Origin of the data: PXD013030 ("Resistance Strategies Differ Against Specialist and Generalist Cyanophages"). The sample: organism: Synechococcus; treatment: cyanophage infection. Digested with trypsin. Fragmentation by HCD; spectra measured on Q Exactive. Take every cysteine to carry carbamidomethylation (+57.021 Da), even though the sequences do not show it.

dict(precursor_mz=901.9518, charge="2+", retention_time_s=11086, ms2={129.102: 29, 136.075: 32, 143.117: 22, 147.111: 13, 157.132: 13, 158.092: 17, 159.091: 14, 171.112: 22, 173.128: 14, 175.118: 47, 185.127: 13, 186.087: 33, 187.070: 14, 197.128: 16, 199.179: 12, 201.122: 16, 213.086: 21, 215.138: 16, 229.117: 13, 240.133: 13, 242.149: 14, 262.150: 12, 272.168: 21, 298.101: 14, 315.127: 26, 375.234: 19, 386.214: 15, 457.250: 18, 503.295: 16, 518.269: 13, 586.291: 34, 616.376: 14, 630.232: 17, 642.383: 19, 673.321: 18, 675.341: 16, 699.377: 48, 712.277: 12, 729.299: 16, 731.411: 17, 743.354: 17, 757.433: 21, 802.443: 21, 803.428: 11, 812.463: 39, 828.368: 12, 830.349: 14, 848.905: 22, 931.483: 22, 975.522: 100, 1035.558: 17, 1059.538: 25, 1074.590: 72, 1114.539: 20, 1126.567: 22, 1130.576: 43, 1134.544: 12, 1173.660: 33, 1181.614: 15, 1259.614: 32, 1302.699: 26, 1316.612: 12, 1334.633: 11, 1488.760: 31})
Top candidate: NAEGEEVVYIIEANPR
Probability correct: 0.99
Mods: none
Chemical formula: C78H123N21O28
Monoisotopic mass: 1801.8846 Da
Error: +2.4 ppm
Bonds covered: 13 of 15
Precursor neutral mass: 1801.889 Da
Residues whose order the peaks leave open: N1-A2, G4-E5
Explained peaks: y8 at 975.522, y9 at 1074.590, y6 at 699.377, y1 at 175.118, y7 at 812.463, y5 at 586.291, y10 at 1173.660, b2 at 186.087, immonium Y at 136.075, y13 at 1488.760, y11 at 1302.699, b3 at 315.127, y2 at 272.168, y4 at 457.250, b6 at 630.232, a2 at 158.092, internal EV-CO at 201.122, b7 at 729.299, y3 at 386.214, b3-NH3 at 298.101, internal EG at 187.070, internal EV at 229.117, b8 at 828.368, b7-NH3 at 712.277
Likely co-fragmented peptide: GLADWEAQEADLQLSR (2+), giving b2 at 171.112, b3 at 242.149, y2 at 262.150, y3 at 375.234, y4 at 503.295, y5 at 616.376, y7 at 802.443, y8 at 931.483, y9 at 1059.538, y10 at 1130.576, y11 at 1259.614